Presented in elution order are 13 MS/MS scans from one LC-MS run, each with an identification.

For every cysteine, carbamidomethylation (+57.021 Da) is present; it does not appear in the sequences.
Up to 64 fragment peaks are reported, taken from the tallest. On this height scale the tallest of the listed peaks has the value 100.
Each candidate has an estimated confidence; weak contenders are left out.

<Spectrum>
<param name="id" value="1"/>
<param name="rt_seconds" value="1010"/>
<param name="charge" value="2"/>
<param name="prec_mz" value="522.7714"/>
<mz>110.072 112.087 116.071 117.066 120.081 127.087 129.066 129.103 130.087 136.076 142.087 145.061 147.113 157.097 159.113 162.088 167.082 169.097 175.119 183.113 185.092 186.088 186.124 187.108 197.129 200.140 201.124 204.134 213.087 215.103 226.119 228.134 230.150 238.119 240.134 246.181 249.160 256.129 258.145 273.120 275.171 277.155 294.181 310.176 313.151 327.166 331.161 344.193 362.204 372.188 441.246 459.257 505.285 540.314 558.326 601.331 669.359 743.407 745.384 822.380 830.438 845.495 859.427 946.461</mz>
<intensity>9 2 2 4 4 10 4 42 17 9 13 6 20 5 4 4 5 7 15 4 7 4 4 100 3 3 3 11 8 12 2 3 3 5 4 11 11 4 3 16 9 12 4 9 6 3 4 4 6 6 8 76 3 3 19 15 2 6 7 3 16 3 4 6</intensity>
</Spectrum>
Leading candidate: DVSGQVPSAGK
Est. probability: 0.99
Modified residues: none
Elemental formula: C43H73N13O17
Precursor neutral mass: 1043.528 Da
Identified fragments: 117.066 -> int SG-CO, 129.066 -> int AG, 129.103 -> y1-H2O, 130.087 -> y1-NH3, 145.061 -> int SG, 147.113 -> y1, 157.097 -> int PS-CO, 167.082 -> int PS-H2O, 185.092 -> int PS, 186.088 -> int GQ, 186.124 -> y2-H2O, 187.108 -> a2, 197.129 -> int VP, 200.140 -> int QV-CO, 204.134 -> y2, 215.103 -> b2, 228.134 -> int QV, 238.119 -> int PSA-H2O, 256.129 -> int PSA, 258.145 -> y3-NH3, 273.120 -> int SGQ, 275.171 -> y3, 313.151 -> int PSAG, 344.193 -> y4-H2O, 362.204 -> y4, 372.188 -> int VSGQ, 441.246 -> y5-H2O, 459.257 -> y5, 540.314 -> y6-H2O, 558.326 -> y6, 669.359 -> y7-NH3, 743.407 -> y8, 830.438 -> y9

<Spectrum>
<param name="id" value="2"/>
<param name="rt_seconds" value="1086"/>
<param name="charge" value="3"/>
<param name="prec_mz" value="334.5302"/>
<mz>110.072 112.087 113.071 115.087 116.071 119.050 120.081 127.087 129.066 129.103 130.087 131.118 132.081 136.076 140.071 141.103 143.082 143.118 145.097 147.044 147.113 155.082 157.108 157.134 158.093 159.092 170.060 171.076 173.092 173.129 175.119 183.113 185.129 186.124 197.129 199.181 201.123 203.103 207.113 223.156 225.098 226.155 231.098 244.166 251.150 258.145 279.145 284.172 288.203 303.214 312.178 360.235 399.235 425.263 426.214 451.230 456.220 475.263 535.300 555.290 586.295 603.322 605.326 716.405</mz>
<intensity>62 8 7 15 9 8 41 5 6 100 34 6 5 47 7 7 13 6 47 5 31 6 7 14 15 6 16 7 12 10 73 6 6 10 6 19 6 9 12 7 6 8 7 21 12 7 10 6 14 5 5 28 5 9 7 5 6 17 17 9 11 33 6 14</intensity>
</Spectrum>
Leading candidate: TALLQDGKR
Est. probability: 0.99
Modified residues: none
Elemental formula: C42H76N14O14
Precursor neutral mass: 1000.569 Da
Identified fragments: 112.087 -> R-NH3 immonium, 145.097 -> a2, 155.082 -> b2-H2O, 157.108 -> y1-H2O, 158.093 -> y1-NH3, 173.092 -> b2, 175.119 -> y1, 303.214 -> y2, 360.235 -> y3, 475.263 -> y4, 586.295 -> y5-NH3, 603.322 -> y5, 716.405 -> y6

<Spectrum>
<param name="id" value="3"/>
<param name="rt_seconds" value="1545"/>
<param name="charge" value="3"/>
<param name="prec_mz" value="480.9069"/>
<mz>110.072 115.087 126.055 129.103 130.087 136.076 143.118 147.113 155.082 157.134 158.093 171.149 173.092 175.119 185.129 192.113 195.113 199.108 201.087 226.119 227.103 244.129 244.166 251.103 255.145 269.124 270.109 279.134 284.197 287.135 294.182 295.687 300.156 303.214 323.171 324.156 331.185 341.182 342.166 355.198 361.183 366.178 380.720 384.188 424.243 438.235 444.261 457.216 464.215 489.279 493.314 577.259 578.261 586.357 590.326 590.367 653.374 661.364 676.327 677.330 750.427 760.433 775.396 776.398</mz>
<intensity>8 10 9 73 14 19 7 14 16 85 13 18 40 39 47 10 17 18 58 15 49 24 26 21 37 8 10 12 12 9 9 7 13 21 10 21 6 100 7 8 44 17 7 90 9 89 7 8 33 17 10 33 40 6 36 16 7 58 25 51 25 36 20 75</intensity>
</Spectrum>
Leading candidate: DYKAEEDPAKFK
Est. probability: 0.90
Modified residues: none
Elemental formula: C65H97N15O22
Precursor neutral mass: 1439.699 Da
Identified fragments: 129.103 -> y1-H2O, 130.087 -> y1-NH3, 136.076 -> Y immonium, 147.113 -> y1, 251.103 -> a2, 294.182 -> y2, 295.687 -> y5++, 493.314 -> y4, 590.367 -> y5
Further peaks fit a co-eluting peptide: AIVVTDGER, charge 2, m/z 480.26; its peaks: 175.119 -> y1, 185.129 -> b2, 284.197 -> b3, 361.183 -> y3, 577.259 -> y5, 676.327 -> y6, 775.396 -> y7

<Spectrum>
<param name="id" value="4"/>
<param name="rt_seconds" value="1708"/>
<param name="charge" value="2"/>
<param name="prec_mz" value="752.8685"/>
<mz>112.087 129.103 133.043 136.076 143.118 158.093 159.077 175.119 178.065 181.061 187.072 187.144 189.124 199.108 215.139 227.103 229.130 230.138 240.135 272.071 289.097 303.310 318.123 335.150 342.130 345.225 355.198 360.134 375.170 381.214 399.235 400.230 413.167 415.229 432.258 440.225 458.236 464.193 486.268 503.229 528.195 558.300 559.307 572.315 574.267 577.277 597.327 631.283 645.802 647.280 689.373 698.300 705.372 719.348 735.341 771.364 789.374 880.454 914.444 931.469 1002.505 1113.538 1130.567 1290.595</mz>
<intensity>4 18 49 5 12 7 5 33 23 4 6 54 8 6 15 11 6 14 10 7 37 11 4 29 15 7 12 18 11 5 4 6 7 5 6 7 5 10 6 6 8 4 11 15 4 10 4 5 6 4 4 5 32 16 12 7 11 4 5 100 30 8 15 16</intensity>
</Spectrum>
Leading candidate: TLCQAPEKIECR
Est. probability: 0.99
Modified residues: only the fixed ones
Elemental formula: C61H105N19O21S2
Precursor neutral mass: 1503.722 Da
Identified fragments: 112.087 -> R-NH3 immonium, 133.043 -> C(cam) immonium, 158.093 -> y1-NH3, 175.119 -> y1, 187.144 -> a2, 199.108 -> int PE-CO, 215.139 -> b2, 227.103 -> int PE, 289.097 -> int CQ, 318.123 -> y2-NH3, 335.150 -> y2, 355.198 -> int PEK, 360.134 -> int CQA, 375.170 -> b3, 464.193 -> y3, 503.229 -> b4, 574.267 -> b5, 577.277 -> y4, 597.327 -> int PEKIE, 645.802 -> y10++, 705.372 -> y5, 914.444 -> y7-NH3, 931.469 -> y7, 1002.505 -> y8, 1113.538 -> y9-NH3, 1130.567 -> y9, 1290.595 -> y10

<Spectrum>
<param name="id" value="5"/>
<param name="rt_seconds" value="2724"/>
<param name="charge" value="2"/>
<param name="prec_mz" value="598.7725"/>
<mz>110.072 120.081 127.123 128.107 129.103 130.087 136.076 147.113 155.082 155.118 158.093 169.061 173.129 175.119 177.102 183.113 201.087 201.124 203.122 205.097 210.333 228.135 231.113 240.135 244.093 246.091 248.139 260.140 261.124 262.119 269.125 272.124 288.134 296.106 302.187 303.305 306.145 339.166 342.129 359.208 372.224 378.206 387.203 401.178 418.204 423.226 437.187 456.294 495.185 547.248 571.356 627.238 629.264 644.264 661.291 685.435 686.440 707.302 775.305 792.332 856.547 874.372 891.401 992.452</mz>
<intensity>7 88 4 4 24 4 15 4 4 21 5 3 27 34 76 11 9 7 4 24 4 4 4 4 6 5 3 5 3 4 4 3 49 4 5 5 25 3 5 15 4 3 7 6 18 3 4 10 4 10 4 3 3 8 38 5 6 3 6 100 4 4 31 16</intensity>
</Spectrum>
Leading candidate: GFTVMNENER
Est. probability: 0.99
Modified residues: none
Elemental formula: C49H77N15O18S
Precursor neutral mass: 1195.530 Da
Identified fragments: 120.081 -> F immonium, 158.093 -> y1-NH3, 173.129 -> int TV-CO, 175.119 -> y1, 177.102 -> a2, 183.113 -> int TV-H2O, 201.124 -> int TV, 205.097 -> b2, 244.093 -> int NE, 246.091 -> int MN, 288.134 -> b3-H2O, 306.145 -> b3, 387.203 -> b4-H2O, 401.178 -> y3-NH3, 418.204 -> y3, 547.248 -> y4, 644.264 -> y5-NH3, 661.291 -> y5, 775.305 -> y6-NH3, 792.332 -> y6, 874.372 -> y7-NH3, 891.401 -> y7, 992.452 -> y8

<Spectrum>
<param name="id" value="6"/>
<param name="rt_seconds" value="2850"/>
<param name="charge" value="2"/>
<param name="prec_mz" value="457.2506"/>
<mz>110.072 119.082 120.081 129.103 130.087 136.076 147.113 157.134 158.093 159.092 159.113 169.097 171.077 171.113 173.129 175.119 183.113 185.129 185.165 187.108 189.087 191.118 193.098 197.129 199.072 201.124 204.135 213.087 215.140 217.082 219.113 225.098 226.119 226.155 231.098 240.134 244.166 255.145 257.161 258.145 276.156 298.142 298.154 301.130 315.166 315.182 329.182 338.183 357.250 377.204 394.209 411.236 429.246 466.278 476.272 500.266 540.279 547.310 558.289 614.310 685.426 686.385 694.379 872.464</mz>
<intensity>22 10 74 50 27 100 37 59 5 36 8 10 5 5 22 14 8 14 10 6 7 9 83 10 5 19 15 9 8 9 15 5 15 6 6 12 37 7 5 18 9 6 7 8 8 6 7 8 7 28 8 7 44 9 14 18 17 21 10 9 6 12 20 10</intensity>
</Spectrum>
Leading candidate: LSVNPMPR
Est. probability: 0.90
Modified residues: none
Elemental formula: C39H68N12O11S
Precursor neutral mass: 912.487 Da
Identified fragments: 158.093 -> y1-NH3, 173.129 -> a2, 175.119 -> y1, 183.113 -> b2-H2O, 201.124 -> b2, 255.145 -> y2-NH3, 500.266 -> y4, 614.310 -> y5
Further peaks fit a co-eluting peptide: ALVSEWKEPQGK, charge 3, m/z 457.92; its peaks: 147.113 -> y1, 185.129 -> b2, 204.135 -> y2, 429.246 -> y4, 558.289 -> y5, 686.385 -> y6, 872.464 -> y7

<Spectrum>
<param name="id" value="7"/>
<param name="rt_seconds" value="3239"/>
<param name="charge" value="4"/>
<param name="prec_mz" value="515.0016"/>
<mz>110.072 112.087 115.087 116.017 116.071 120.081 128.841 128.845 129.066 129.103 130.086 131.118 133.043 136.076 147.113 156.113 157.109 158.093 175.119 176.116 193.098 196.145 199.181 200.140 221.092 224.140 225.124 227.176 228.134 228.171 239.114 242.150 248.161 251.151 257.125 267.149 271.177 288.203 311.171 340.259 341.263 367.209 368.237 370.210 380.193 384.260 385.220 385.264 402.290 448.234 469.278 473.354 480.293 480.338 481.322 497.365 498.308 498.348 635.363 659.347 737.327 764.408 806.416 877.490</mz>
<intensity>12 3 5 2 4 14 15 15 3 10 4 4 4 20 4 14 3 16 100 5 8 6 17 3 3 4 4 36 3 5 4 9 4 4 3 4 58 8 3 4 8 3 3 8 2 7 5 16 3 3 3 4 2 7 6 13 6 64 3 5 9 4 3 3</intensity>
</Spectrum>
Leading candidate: IQQVDCSGYELEHLHTK
Est. probability: 0.99
Modified residues: only the fixed ones
Elemental formula: C88H137N25O30S
Precursor neutral mass: 2055.977 Da
Identified fragments: 110.072 -> H immonium, 116.071 -> y2-NH3++, 129.103 -> y1-H2O, 130.086 -> y1-NH3, 133.043 -> C(cam) immonium, 136.076 -> Y immonium, 147.113 -> y1, 224.140 -> b2-H2O, 225.124 -> b2-NH3, 242.150 -> b2, 248.161 -> y2, 367.209 -> y3-H2O, 370.210 -> b3, 385.220 -> y3, 469.278 -> b4, 480.293 -> y4-H2O, 498.308 -> y4, 635.363 -> y5, 764.408 -> y6, 877.490 -> y7

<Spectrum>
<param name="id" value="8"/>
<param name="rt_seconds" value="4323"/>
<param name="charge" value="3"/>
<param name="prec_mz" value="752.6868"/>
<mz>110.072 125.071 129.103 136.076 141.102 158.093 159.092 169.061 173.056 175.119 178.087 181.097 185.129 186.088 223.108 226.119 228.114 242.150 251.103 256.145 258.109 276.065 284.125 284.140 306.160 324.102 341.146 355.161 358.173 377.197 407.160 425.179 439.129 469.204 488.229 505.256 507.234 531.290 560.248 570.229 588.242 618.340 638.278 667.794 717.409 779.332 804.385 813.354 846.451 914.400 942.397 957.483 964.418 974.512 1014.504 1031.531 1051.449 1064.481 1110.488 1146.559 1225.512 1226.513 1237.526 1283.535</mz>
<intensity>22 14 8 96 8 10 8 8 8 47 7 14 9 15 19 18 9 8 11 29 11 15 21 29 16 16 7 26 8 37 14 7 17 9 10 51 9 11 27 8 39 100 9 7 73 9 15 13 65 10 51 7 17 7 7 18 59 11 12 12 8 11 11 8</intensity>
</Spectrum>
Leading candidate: YSEAHPQEPADGQEVLQAMR
Est. probability: 0.99
Modified residues: none
Elemental formula: C95H146N28O34S
Precursor neutral mass: 2255.039 Da
Identified fragments: 110.072 -> H immonium, 136.076 -> Y immonium, 158.093 -> y1-NH3, 173.056 -> int DG, 175.119 -> y1, 186.088 -> int GQ, 223.108 -> a2, 226.119 -> int PQ, 242.150 -> int LQ, 251.103 -> b2, 258.109 -> int QE, 284.125 -> int PAD, 306.160 -> y2, 341.146 -> int PADG, 355.161 -> int PQE, 377.197 -> y3, 425.179 -> int SEAH, 469.204 -> int PADGQ, 488.229 -> y4-NH3, 505.256 -> y4, 560.248 -> a5, 570.229 -> b5-H2O, 588.242 -> b5, 618.340 -> y5, 638.278 -> int PQEPAD, 717.409 -> y6, 813.354 -> b7, 846.451 -> y7, 914.400 -> a8, 942.397 -> b8, 957.483 -> y8-NH3, 974.512 -> y8, 1014.504 -> y9-NH3, 1031.531 -> y9, 1110.488 -> b10, 1146.559 -> y10, 1225.512 -> b11, 1226.513 -> b11 isotope
Further peaks fit a co-eluting peptide: GLPWSCSADEVQR, charge 2, m/z 752.85; its peaks: 531.290 -> y4, 804.385 -> y7, 964.418 -> y8, 1051.449 -> y9, 1237.526 -> y10

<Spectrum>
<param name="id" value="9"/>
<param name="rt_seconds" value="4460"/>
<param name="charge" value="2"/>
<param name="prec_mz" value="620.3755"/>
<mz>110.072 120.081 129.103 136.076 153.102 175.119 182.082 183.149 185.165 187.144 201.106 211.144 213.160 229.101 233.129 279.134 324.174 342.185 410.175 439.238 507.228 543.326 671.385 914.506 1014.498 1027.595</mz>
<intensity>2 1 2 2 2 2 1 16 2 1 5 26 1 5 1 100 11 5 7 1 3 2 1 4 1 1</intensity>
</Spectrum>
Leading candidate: VLIGSVQPGTLR
Est. probability: 0.90
Modified residues: none
Elemental formula: C55H98N16O16
Precursor neutral mass: 1238.736 Da
Identified fragments: 175.119 -> y1, 185.165 -> a2, 213.160 -> b2, 543.326 -> y5, 671.385 -> y6, 914.506 -> y9, 1027.595 -> y10

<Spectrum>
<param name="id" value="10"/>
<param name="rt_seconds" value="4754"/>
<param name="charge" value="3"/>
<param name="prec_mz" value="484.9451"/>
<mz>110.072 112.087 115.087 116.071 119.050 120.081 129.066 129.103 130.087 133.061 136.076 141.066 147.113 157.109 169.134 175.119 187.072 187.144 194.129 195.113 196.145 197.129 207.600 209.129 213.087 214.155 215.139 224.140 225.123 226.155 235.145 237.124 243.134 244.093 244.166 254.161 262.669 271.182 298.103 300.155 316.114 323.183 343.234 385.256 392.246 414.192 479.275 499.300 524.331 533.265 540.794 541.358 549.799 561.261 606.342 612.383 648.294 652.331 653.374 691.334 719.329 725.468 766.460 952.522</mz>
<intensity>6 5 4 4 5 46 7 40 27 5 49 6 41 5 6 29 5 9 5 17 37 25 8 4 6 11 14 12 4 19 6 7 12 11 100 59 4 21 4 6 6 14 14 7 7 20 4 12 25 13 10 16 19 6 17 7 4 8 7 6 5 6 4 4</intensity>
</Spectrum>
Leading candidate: QLLEGELEPLRR
Est. probability: 0.90
Modified residues: none
Elemental formula: C63H109N19O20
Precursor neutral mass: 1451.813 Da
Identified fragments: 112.087 -> R-NH3 immonium, 157.109 -> y1-H2O, 175.119 -> y1, 214.155 -> a2, 224.140 -> b2-H2O, 225.123 -> b2-NH3, 262.669 -> y4-NH3++, 271.182 -> y4++, 298.103 -> int EGE-H2O, 300.155 -> int LEG, 316.114 -> int EGE, 392.246 -> y6++, 524.331 -> y4-NH3, 540.794 -> y9-H2O++, 541.358 -> y4, 549.799 -> y9++, 606.342 -> y10++, 652.331 -> b6-H2O, 653.374 -> y5-NH3, 766.460 -> y6-NH3, 952.522 -> y8-NH3

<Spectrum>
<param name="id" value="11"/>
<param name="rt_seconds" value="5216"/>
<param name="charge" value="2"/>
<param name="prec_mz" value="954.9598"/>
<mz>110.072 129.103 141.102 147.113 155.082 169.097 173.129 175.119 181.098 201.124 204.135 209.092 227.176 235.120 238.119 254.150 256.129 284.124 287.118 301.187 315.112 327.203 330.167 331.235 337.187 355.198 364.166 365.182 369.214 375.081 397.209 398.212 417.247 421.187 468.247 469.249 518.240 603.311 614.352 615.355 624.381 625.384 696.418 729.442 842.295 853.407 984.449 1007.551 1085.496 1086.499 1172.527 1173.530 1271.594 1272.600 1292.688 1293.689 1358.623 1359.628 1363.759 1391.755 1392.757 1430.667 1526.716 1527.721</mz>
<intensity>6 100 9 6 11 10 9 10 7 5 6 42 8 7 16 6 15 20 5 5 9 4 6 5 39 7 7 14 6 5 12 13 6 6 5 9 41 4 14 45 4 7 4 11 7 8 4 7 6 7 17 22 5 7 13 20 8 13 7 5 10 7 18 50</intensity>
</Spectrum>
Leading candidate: EPGVPASVSTMSYGELER
Est. probability: 0.99
Modified residues: none
Elemental formula: C81H129N21O30S
Precursor neutral mass: 1907.905 Da
Identified fragments: 175.119 -> y1, 209.092 -> b2-H2O, 254.150 -> int PGV, 256.129 -> a3, 284.124 -> b3, 355.198 -> int VPAS, 365.182 -> b4-H2O, 417.247 -> y3, 603.311 -> y5, 853.407 -> y7, 984.449 -> y8, 1085.496 -> y9, 1086.499 -> y9 isotope, 1172.527 -> y10, 1173.530 -> y10 isotope, 1271.594 -> y11, 1272.600 -> y11 isotope, 1358.623 -> y12, 1359.628 -> y12 isotope, 1526.716 -> y14

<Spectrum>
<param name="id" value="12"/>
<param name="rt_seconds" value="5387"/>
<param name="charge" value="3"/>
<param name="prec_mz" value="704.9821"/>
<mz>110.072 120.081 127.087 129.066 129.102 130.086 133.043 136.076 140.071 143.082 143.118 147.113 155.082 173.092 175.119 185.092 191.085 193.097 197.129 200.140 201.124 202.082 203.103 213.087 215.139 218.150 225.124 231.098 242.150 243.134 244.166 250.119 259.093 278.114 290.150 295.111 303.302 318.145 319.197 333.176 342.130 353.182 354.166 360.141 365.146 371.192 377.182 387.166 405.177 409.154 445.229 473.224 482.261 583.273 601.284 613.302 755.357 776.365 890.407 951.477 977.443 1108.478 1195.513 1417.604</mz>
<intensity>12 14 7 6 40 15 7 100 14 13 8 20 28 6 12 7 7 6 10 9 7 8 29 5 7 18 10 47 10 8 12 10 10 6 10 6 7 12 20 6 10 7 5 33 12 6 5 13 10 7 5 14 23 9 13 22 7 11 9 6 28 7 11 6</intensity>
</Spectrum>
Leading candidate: TEELQPGYSMSNYMYTAK
Est. probability: 0.99
Modified residues: none
Elemental formula: C92H137N21O32S2
Precursor neutral mass: 2111.924 Da
Identified fragments: 127.087 -> int PG-CO, 129.102 -> y1-H2O, 130.086 -> y1-NH3, 136.076 -> Y immonium, 147.113 -> y1, 155.082 -> int PG, 173.092 -> int TA, 200.140 -> y2-H2O, 201.124 -> y2-NH3, 202.082 -> int SN, 203.103 -> a2, 213.087 -> b2-H2O, 215.139 -> int EL-CO, 218.150 -> y2, 225.124 -> int EL-H2O, 231.098 -> b2, 242.150 -> int LQ, 243.134 -> int EL, 250.119 -> int NY-CO, 259.093 -> int EE, 278.114 -> int NY, 295.111 -> int YM, 318.145 -> int PGY, 319.197 -> y3, 342.130 -> b3-H2O, 353.182 -> int ELQ-H2O, 360.141 -> b3, 365.146 -> int SNY, 371.192 -> int ELQ, 405.177 -> int PGYS, 409.154 -> int NYM, 445.229 -> a4, 473.224 -> b4, 482.261 -> y4, 583.273 -> b5-H2O, 601.284 -> b5, 613.302 -> y5, 755.357 -> b7, 776.365 -> y6, 890.407 -> y7, 977.443 -> y8, 1108.478 -> y9, 1195.513 -> y10

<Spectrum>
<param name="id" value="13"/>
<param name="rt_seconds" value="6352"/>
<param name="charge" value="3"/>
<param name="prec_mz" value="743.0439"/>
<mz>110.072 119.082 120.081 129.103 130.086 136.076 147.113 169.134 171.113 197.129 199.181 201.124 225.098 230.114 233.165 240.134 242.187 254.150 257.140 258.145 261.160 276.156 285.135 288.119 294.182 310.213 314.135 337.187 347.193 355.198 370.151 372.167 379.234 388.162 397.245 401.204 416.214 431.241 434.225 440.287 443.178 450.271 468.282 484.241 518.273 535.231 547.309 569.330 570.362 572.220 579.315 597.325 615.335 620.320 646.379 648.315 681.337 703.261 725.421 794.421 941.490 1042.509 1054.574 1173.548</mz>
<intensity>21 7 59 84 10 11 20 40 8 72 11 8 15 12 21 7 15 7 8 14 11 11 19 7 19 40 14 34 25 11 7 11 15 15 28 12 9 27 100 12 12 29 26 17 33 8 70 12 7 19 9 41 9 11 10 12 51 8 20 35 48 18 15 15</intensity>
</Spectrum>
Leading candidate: LKTQPTDEEMLFIYSHFK
Est. probability: 0.99
Modified residues: none
Elemental formula: C103H155N23O30S
Precursor neutral mass: 2226.110 Da
Identified fragments: 110.072 -> H immonium, 120.081 -> F immonium, 129.103 -> y1-H2O, 130.086 -> y1-NH3, 136.076 -> Y immonium, 147.113 -> y1, 242.187 -> b2, 294.182 -> y2, 314.135 -> int PTD, 370.151 -> int YSH-H2O, 372.167 -> int SHF, 388.162 -> int YSH, 431.241 -> y3, 443.178 -> int PTDE, 518.273 -> y4, 535.231 -> int YSHF, 572.220 -> int PTDEE, 681.337 -> y5, 703.261 -> int PTDEEM, 794.421 -> y6, 941.490 -> y7, 1042.509 -> b9, 1054.574 -> y8, 1173.548 -> b10

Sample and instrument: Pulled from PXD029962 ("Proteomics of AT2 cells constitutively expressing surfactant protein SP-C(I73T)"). Taxonomy: Mus musculus. Sample details: strain: C57BL/6J; material: isolated lung alveolar type 2 cells; genotype: Sftpc I73T knock-in (I73T/CreERT). The proteins had been digested by trypsin. Setup: Q Exactive HF, HCD.